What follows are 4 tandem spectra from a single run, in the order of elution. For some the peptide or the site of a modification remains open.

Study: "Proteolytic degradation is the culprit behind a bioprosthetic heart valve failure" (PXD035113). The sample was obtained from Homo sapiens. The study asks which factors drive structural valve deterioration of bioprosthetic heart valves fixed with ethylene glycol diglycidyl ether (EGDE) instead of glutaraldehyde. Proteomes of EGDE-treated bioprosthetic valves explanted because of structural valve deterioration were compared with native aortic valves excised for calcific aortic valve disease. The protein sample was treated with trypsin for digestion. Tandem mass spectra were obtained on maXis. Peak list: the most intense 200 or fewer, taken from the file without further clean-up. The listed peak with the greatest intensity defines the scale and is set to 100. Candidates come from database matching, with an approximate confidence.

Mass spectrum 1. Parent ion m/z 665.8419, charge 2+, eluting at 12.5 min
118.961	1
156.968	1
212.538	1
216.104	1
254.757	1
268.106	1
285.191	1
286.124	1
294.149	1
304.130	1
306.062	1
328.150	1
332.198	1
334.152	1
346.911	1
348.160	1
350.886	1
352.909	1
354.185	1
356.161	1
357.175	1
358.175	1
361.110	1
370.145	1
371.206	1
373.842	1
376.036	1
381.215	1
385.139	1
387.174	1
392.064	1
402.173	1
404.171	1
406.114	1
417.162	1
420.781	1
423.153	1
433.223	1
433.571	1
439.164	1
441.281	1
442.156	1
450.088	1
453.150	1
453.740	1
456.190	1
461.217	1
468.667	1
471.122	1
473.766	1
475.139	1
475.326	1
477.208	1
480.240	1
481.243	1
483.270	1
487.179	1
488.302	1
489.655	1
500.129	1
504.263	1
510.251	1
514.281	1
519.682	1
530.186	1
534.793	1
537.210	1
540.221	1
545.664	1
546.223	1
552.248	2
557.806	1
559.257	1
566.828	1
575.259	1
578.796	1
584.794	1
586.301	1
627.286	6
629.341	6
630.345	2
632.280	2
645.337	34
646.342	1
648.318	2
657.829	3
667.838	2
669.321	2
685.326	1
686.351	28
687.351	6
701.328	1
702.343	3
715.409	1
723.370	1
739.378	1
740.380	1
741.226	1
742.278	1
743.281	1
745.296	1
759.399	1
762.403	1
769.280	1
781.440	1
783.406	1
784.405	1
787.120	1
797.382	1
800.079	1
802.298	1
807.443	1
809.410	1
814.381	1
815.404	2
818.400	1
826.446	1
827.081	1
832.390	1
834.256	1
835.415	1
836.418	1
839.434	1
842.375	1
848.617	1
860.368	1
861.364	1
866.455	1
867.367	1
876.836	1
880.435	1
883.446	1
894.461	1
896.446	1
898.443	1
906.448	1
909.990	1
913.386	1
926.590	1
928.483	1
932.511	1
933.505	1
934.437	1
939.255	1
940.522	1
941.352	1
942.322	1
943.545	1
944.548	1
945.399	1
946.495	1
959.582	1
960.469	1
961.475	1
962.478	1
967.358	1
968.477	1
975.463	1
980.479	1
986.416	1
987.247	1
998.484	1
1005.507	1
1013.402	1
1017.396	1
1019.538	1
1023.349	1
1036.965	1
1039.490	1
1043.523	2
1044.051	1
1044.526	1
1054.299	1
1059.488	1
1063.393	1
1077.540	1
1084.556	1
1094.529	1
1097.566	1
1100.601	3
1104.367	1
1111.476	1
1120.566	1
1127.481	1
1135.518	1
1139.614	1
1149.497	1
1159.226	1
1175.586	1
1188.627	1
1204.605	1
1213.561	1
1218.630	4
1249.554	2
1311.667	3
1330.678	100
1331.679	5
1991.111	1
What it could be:
  RVDTVDPPYP[+15.9949]R (35%)
  other (65%)
Precursor neutral mass: 1329.669 Da
Marked peaks:
645.337,y5
960.469,y8
371.206,b3
686.351,b6
783.406,b7
880.435,b8
1043.523,b9
578.796,b10 2+
433.223,y3-H2O
669.321,b6-NH3
1330.678,precursor
358.175,internal PPY
646.342,y5 isotope
687.351,b6 isotope
961.475,y8 isotope
962.478,y8 2nd isotope
1044.526,b9 isotope
1331.679,precursor isotope

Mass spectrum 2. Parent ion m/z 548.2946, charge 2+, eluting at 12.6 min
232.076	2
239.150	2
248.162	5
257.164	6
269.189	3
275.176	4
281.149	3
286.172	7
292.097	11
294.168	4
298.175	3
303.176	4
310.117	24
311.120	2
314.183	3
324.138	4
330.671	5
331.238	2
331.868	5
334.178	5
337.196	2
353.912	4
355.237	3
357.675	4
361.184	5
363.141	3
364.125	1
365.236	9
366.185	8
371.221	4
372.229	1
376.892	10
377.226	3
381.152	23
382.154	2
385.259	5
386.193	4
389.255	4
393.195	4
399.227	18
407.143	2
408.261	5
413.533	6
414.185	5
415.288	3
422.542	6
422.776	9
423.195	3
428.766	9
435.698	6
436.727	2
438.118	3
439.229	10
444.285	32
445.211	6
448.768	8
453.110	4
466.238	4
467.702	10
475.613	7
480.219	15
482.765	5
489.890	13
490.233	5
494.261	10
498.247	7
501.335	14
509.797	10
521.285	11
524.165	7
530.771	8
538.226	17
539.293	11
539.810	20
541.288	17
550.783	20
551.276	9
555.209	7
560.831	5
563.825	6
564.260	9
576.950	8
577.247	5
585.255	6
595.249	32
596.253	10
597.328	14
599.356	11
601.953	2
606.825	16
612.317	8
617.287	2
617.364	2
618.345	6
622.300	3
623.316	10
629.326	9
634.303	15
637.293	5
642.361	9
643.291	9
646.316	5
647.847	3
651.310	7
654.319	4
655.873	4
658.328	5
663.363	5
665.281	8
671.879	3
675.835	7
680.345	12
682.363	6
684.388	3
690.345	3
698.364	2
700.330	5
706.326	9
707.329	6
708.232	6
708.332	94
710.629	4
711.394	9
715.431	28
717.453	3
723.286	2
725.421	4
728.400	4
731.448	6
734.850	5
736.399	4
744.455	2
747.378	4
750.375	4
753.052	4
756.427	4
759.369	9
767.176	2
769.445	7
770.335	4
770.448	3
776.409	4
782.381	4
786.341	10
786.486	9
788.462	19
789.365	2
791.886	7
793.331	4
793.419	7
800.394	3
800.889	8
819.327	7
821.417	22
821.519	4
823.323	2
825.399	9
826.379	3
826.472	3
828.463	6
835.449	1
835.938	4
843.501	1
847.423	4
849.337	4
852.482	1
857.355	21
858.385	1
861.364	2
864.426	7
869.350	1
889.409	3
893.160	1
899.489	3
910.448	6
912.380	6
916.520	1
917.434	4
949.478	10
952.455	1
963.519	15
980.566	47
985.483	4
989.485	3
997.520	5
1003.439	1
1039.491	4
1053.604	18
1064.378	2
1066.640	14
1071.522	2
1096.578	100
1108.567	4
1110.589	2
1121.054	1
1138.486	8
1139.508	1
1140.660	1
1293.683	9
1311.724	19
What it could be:
  DH[+57.0215]AVDLIQK (50%)
  D[+57.0215]HAVDLIQK (15%)
  [+57.0215]-DHAVDLIQK (10%)
  other (25%)
The site of the modification is ambiguous.
Precursor neutral mass: 1094.575 Da
Marked peaks, assuming the first:
275.176,y2
501.335,y4
715.431,y6
786.486,y7
980.566,y8
310.117,b2
381.152,b3
480.219,b4
595.249,b5
708.332,b6
821.417,b7
949.478,b8
769.445,y7-NH3
963.519,y8-NH3
363.141,b3-H2O
577.247,b5-H2O
466.238,b8-H2O 2+
793.419,a7
539.293,precursor-H2O 2+
355.237,internal LIQ
399.227,internal AVDL
311.120,b2 isotope
382.154,b3 isotope
596.253,b5 isotope
770.448,y7-NH3 isotope

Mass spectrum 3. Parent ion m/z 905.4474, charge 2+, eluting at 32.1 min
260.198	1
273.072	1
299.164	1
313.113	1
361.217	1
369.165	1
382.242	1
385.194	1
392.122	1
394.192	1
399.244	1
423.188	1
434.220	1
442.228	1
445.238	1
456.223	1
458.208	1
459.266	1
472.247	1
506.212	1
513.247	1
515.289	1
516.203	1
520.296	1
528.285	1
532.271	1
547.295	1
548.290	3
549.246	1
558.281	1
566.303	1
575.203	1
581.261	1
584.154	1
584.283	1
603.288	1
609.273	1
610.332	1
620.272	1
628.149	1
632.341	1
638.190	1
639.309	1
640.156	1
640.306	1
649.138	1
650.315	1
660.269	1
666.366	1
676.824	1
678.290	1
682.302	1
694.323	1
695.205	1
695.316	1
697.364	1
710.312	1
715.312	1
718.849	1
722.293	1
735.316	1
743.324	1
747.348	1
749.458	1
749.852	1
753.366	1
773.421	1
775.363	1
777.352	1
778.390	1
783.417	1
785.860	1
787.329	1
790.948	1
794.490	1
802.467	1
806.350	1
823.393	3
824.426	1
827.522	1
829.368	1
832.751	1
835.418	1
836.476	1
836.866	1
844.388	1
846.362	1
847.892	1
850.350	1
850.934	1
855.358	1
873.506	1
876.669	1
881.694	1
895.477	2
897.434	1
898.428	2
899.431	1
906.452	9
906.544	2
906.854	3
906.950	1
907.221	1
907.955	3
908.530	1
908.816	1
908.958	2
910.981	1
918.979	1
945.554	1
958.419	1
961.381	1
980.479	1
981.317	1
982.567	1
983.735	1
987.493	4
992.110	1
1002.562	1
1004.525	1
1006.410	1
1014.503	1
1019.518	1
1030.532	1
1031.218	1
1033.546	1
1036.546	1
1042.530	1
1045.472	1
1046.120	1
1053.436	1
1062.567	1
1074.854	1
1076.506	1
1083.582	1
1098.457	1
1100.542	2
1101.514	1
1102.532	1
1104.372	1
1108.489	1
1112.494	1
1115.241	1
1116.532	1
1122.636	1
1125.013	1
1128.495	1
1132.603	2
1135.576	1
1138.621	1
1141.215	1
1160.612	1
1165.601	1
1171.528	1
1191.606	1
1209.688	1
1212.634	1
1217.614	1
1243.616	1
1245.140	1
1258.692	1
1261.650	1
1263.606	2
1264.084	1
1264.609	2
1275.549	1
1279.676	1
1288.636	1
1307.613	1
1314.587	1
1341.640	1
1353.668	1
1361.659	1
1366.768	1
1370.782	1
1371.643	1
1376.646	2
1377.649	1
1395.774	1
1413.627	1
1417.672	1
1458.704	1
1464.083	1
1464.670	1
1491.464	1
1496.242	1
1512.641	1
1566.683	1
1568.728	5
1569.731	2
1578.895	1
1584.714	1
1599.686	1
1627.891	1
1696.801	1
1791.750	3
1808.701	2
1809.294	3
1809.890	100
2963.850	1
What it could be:
  LKSW[+31.9898]FEPLVEDMQR (40%)
  other (60%)
Precursor neutral mass: 1808.880 Da
Marked peaks:
434.220,y3
549.246,y4
678.290,y5
777.352,y6
987.493,y8
1116.532,y9
1263.606,y10
1568.728,y12
1696.801,y13
547.295,b4
823.393,b6
1033.546,b8
1132.603,b9
1261.650,b10
660.269,y5-H2O
1464.670,y11-NH3
1243.616,b10-H2O
1809.890,precursor
1264.609,y10 isotope
1569.731,y12 isotope

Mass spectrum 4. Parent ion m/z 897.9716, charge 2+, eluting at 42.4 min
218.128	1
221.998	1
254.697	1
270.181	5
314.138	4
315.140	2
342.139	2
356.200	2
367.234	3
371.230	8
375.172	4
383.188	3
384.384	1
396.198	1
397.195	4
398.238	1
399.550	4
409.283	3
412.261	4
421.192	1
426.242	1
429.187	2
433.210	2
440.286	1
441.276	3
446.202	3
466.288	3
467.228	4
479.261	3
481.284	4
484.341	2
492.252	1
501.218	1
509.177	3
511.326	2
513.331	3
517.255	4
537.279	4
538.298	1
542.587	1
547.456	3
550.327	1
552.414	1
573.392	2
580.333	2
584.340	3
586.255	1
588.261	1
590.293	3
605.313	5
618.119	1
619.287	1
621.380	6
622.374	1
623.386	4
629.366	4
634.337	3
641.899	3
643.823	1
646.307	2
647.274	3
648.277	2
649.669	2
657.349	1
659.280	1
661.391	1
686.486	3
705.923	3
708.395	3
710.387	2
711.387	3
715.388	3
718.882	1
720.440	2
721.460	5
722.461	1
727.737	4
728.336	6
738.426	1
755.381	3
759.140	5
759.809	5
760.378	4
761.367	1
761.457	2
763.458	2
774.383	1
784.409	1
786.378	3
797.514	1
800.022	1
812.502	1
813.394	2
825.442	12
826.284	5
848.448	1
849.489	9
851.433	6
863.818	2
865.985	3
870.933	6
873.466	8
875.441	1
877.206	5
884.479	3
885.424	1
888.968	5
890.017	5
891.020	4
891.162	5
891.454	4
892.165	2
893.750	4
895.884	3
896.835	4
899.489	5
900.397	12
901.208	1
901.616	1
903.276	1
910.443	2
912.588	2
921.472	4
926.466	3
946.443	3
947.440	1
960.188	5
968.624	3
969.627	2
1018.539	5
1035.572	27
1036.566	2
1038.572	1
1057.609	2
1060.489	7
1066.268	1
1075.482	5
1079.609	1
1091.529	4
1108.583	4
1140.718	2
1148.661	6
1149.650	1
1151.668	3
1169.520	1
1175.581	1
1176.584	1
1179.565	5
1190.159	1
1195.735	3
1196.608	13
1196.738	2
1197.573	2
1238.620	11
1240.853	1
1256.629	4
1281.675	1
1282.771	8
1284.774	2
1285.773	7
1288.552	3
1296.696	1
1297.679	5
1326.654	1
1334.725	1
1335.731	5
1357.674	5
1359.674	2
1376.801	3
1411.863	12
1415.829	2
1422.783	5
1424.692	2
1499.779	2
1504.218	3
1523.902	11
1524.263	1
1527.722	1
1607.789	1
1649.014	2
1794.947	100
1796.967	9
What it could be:
  FPESWLWEVHLVPR (80%)
  other (20%)
Precursor neutral mass: 1793.929 Da
Marked peaks:
621.380,y5
720.440,y6
849.489,y7
1035.572,y8
1148.661,y9
1334.725,y10
711.387,y11 2+
647.274,b5
946.443,b7
1075.482,b8
1424.692,b11
1018.539,y8-NH3
619.287,a5
888.968,precursor-H2O 2+
648.277,b5 isotope
947.440,b7 isotope